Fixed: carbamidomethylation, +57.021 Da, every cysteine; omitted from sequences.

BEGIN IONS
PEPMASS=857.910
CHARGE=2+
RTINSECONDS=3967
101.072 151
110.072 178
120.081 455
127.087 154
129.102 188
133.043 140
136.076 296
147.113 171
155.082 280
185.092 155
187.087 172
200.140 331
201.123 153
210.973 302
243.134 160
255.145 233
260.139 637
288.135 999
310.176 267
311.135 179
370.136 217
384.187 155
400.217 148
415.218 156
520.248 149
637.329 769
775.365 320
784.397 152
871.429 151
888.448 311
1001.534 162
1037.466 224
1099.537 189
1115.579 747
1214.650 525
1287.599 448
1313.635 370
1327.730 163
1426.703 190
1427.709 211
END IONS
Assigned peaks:
* 255.15 = y(2)
* 384.19 = y(3)
* 637.33 = y(6)
* 784.40 = y(7)
* 871.43 = y(8)
* 1099.54 = y(10)
* 1287.60 = y(12)
* 155.08 = b(2)
* 311.14 = b(4)-H2O
* 127.09 = a(2)
* 288.14 = internal-VGM
* 520.25 = internal-PGVEH
* 110.07 = Imm-H
* 120.08 = Imm-F
Sequences that fit:
* GPSSVGMDISFPGVEHV	0.99
Modifications: none; Bonds covered: 8 of 16; Protein match: Neutral alpha-glucosidase AB (LOC116288965, A0A6P8HGI2); Observed mass: 1713.805 Da; Termini: one end was not made by the enzyme; Residues whose order the peaks leave open: G1-P2, S3-V5, G6-M7, D8-I9, P12-V14, H16-V17

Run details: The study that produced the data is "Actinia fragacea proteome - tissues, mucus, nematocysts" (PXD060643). The sample analysed here came from Actinia fragacea. Experimental condition: extract: SDT buffer protein extract, trypsin digest. Digestion: trypsin. Acquisition details: instrument Q Exactive HF, fragmentation HCD.